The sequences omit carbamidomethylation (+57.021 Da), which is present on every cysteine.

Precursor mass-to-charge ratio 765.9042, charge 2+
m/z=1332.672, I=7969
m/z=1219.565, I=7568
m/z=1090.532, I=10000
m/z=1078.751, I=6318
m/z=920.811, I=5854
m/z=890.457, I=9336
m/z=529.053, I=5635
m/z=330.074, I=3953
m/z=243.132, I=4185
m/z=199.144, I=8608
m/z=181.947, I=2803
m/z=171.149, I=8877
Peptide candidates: {"VVLEEAGSDLNSVAK": "90%"}
Modified residues: none; Elemental formula: C65H111N17O25; Calculated monoisotopic mass: 1529.7937 Da; Precursor mass error: +0.1 ppm; Order not shown by the fragments: E5-A6, G7-K15
Ions assigned: 171.149: a2+, 199.144: b2+, 243.132: int LE, 890.457: y9+, 1090.532: y11+, 1219.565: y12+, 1332.672: y13+

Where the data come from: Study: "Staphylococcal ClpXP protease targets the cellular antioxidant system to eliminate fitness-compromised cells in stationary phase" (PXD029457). Source species: Staphylococcus aureus. Proteolysis was carried out with trypsin. The mass spectrometer used for acquisition was Orbitrap Fusion Lumos.